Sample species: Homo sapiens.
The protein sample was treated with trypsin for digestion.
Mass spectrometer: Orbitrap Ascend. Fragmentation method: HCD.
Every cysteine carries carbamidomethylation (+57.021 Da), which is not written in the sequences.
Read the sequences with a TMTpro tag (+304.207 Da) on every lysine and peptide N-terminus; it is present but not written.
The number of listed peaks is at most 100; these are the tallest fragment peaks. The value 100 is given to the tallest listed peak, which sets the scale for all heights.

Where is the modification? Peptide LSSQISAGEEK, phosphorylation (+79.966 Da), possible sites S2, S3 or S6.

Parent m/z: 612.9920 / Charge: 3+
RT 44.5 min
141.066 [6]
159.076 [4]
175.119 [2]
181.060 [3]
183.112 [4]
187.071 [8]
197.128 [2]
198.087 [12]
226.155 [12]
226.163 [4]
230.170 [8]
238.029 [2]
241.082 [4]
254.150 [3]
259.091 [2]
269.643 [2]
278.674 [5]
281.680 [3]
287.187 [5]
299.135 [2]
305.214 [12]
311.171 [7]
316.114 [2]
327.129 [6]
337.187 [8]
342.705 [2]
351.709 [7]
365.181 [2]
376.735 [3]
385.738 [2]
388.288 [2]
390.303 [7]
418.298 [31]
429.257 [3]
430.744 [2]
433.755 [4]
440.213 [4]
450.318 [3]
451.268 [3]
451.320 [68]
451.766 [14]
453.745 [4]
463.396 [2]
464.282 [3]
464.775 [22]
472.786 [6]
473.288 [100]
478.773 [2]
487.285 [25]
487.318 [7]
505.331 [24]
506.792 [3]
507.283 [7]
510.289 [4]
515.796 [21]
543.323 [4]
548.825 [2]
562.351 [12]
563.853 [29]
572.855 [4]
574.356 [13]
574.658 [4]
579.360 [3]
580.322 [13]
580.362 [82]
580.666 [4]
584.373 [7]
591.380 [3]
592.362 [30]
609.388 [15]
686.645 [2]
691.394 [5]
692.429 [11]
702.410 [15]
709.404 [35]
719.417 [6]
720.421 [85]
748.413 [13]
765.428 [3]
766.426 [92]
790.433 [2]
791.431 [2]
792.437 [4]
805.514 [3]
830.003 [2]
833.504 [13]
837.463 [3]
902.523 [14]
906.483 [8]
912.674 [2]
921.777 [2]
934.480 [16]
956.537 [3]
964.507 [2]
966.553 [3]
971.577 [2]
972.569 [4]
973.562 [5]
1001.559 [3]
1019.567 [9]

The modification is assigned to S6: LSSQIS[Phospho]AGEEK. ion(s): b3 at 592.362, b4 at 720.421 and b5 at 833.504 | fits: S6 | does not fit: S3. Localization to S6 is in line with b2 at 505.331, b3 at 592.362 and b4 at 720.421; localization to S2 is not.

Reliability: 99%
Annotation:
159.076 → internal-GE-CO
187.071 → internal-GE
226.163 → y1^2
241.082 → internal-EE-H2O
259.091 → internal-EE
281.680 → y2-H2O^2
305.214 → tag ion
316.114 → internal-GEE
390.303 → a1
418.298 → b1
451.320 → y1
453.745 → y6-H3PO4^2
487.318 → b2-H2O
505.331 → b2
510.289 → y7-H3PO4^2
562.351 → y2-H2O
574.356 → b3-H2O
580.362 → y2
592.362 → b3
691.394 → y3-H2O
692.429 → a4
702.410 → b4-H2O
709.404 → y3
720.421 → b4
748.413 → y4-H2O
766.426 → y4
805.514 → a5
833.504 → b5
837.463 → y5
902.523 → b6-H3PO4
906.483 → y6-H3PO4
973.562 → b7-H3PO4
1019.567 → y7-H3PO4